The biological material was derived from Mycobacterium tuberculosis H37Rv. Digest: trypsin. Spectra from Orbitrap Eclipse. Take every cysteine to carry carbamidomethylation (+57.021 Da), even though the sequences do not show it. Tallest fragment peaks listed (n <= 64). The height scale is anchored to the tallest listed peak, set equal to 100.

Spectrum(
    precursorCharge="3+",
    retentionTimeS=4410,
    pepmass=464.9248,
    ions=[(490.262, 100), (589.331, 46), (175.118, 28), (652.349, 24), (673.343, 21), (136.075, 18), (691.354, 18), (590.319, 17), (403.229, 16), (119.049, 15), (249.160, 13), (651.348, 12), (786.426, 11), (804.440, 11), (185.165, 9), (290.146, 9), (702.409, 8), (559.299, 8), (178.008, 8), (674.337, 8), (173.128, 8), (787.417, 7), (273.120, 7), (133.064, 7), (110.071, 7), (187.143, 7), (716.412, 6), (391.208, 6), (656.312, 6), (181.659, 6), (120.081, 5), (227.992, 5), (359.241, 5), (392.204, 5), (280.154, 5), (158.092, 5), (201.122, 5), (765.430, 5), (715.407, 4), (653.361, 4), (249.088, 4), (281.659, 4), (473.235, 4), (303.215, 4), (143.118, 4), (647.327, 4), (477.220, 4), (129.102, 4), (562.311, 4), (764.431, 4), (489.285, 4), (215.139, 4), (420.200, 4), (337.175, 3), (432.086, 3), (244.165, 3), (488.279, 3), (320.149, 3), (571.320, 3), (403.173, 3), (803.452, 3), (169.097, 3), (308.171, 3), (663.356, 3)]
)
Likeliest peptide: NPAHGLTLVSLDR (confidence 99%)
Modified residues: none
Molecular formula: C60H101N19O19
Precursor error: +0.3 ppm
Matched intensity: 59%
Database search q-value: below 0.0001
Protein's organism: Mycobacterium tuberculosis
Precursor neutral mass: 1391.753 Da
Order not fixed by the main ion series: N1-H4
Identified fragments: H immonium 110.071, y1-NH3 158.092, internal PA 169.097, internal SL-CO 173.128, y1 175.118, internal LT-CO 187.143, internal SL 201.122, internal LT 215.139, y2-NH3 273.120, y2 290.146, internal HGL 308.171, b7-H2O 2+ 337.175, a4 392.204, b4-NH3 403.173, y3 403.229, b4 420.200, y4-NH3 473.235, b5 477.220, y4 490.262, y5-H2O 571.320, y5 589.331, a7 663.356, b7-H2O 673.343, b7 691.354, y6 702.409, b8-H2O 786.426, b8-NH3 787.417, y7 803.452, b8 804.440